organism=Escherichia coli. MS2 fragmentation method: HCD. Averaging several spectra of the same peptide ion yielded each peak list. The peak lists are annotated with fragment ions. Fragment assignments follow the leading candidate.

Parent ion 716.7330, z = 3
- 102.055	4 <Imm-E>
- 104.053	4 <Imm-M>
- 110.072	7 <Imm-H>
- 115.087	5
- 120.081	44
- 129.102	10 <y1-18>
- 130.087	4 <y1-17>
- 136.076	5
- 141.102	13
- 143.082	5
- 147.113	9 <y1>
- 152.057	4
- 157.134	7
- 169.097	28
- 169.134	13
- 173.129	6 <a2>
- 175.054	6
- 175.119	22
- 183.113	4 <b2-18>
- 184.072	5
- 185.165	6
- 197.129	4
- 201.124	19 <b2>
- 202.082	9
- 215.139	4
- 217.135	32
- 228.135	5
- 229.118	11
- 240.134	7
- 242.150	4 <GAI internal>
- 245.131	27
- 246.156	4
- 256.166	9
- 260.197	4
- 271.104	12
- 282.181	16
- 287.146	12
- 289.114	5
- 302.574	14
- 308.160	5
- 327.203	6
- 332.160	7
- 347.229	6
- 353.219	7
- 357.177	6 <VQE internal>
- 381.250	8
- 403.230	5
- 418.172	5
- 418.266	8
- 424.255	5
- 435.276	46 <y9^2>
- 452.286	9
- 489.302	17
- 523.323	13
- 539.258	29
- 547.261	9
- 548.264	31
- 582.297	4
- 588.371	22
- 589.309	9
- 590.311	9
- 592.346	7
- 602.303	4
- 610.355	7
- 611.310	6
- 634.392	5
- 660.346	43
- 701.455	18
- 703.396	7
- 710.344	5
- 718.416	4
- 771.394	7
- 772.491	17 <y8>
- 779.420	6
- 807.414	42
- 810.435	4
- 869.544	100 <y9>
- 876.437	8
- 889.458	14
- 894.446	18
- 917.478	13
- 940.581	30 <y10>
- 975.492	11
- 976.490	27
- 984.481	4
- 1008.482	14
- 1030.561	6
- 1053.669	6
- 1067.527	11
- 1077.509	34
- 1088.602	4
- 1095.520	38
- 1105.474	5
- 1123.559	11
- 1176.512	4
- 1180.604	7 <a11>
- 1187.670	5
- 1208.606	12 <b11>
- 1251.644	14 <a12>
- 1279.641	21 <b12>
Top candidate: TVQEGVLMVNHAPGAIVTLAK
Assignment confidence: 0.90
Elemental formula: C95H162N26O28S | Monoisotopic mass: 2147.1773 Da | Bond coverage: 5 of 20 | Order not shown by the fragments: T1-V2, Q3-H11, G14-A20